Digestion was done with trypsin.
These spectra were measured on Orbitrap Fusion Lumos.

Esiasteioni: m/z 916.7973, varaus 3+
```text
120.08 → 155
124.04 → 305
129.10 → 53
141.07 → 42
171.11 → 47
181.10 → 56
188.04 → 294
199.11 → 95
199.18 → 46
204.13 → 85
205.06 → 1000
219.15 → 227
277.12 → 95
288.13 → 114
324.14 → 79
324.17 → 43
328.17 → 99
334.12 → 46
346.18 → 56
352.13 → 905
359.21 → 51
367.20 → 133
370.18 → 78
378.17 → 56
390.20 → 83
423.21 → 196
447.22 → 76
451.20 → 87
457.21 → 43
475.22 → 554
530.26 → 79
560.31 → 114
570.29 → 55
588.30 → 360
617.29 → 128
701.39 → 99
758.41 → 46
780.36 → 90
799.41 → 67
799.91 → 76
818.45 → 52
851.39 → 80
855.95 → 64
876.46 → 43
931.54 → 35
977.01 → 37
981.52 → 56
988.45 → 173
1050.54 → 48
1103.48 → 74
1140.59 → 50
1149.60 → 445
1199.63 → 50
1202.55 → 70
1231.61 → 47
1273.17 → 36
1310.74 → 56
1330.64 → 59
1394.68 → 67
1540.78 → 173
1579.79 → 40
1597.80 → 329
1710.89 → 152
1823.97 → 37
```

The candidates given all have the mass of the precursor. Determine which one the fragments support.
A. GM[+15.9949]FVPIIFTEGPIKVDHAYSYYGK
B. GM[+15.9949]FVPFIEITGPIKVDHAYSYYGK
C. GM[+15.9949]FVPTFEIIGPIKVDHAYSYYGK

Final answer: C, GM[+15.9949]FVPTFEIIGPIKVDHAYSYYGK. Matched b and y ions by option: 17 for A, 18 for B and 22 for C.

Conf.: 0.99
Explained peaks: 120.08 (imm F); 129.10 (y1-H2O); 141.07 (b2-CH4SO); 171.11 (internal-IG); 181.10 (internal-PT-H2O); 199.11 (internal-PT); 204.13 (y2); 205.06 (b2); 277.12 (internal-FE); 288.13 (b3-CH4SO); 324.14 (a3); 328.17 (internal-PTF-H2O); 334.12 (b3-H2O); 346.18 (internal-PTF); 352.13 (b3); 367.20 (y3); 378.17 (internal-TFE); 390.20 (internal-FEI); 423.21 (a4); 451.20 (b4); 475.22 (internal-PTFE); 530.26 (y4); 588.30 (internal-PTFEI); 617.29 (y5); 701.39 (internal-PTFEII); 780.36 (y6); 799.41 (y14++); 799.91 (y14++ isotope); 851.39 (y7); 855.95 (y15++); 977.01 (y17++); 988.45 (y8); 1050.54 (y18++); 1103.48 (y9); 1140.59 (y20-H2O++); 1149.60 (y20++); 1202.55 (y10); 1330.64 (y11); 1540.78 (y13); 1579.79 (y14-H2O); 1597.80 (y14); 1710.89 (y15); 1823.97 (y16)